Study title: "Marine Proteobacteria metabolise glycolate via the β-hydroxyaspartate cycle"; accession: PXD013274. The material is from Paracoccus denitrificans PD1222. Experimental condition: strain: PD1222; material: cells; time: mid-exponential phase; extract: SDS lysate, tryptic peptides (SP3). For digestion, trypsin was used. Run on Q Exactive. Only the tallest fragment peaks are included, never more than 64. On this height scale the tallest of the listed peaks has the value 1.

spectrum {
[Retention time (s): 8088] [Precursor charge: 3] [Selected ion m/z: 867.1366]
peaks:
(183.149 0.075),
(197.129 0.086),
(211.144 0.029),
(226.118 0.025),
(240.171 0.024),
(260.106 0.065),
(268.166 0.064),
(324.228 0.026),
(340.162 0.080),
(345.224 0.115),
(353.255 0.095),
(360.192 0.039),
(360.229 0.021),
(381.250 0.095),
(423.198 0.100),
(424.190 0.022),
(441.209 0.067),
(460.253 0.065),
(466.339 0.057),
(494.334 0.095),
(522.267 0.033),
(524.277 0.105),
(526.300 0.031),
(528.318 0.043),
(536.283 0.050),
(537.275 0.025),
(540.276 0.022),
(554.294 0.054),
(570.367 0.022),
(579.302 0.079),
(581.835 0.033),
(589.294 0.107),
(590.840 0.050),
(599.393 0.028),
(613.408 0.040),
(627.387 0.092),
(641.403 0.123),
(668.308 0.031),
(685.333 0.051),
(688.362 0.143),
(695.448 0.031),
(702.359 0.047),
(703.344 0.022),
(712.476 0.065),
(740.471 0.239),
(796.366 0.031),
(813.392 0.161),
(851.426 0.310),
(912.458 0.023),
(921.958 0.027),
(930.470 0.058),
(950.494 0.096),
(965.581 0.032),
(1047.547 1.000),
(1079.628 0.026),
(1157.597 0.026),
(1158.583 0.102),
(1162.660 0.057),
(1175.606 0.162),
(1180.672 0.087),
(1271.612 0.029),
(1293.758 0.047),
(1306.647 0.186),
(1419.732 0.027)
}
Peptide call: LGPILFVPGANTLMQPVYVEDVAR, confident, 99%
Modifications: none
Formula: C120H191N29O33S
Precursor error: -0.0 ppm
Backbone bonds with an ion: 17 of 23
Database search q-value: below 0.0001
Protein match: NAD-dependent epimerase/dehydratase (Pden_0492, A1AZB0)
Location: 173-196
Stretches of unproven order: L1-P3, P8-A10, V22-R24
Peak identities: 1047.547 y9, 851.426 y7, 740.471 b7, 1306.647 y11, 1175.606 y10, 688.362 y6, 641.403 b6, 345.224 y3, 589.294 y5, 524.277 y9(2+), 1158.583 y10-NH3, 950.494 y8, 381.250 b4, 494.334 b5, 353.255 a4, 1180.672 b12, 197.129 internal-VP, 340.162 internal-PGAN, 579.302 y10-H2O(2+), 183.149 internal-PI-CO, 441.209 internal-PGANT, 712.476 a7, 260.106 internal-MQ, 460.253 y4, 268.166 b3, 930.470 y17(2+), 1162.660 b12-H2O, 466.339 a5, 554.294 internal-PGANTL, 1293.758 b13, 613.408 a6, 360.192 internal-PVY, 965.581 b10, 211.144 internal-PI, 1419.732 y12, 921.958 y17-NH3(2+), 1157.597 y10-H2O, 324.228 internal-PIL, 1079.628 b11, 226.118 internal-QP, 240.171 a3, 570.367 internal-PILFV, 360.229 internal-LFV